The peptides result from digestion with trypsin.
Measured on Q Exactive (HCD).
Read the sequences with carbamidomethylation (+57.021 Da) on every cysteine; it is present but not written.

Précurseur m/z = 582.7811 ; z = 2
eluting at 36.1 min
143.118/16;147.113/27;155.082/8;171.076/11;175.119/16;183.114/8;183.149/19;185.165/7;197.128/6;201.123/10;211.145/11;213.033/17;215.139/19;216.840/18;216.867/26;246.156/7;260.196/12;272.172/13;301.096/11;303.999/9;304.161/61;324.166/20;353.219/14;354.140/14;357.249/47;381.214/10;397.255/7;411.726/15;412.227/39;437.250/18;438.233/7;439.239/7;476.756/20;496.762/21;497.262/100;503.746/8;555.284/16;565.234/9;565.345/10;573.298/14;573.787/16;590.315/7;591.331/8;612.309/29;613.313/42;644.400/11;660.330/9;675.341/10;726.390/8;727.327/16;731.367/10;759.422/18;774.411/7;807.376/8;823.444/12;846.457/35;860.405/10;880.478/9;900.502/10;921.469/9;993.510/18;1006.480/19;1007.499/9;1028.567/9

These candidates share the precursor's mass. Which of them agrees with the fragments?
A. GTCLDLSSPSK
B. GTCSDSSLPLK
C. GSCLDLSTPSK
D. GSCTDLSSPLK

B, which is GTCSDSSLPLK.

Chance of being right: 99%
Peak identities:
y1: 147.113
y2: 260.196
b3-H2O: 301.096
y3: 357.249
y9(2+): 503.746
y6: 644.400
y7: 759.422
y8: 846.457
y9: 1006.480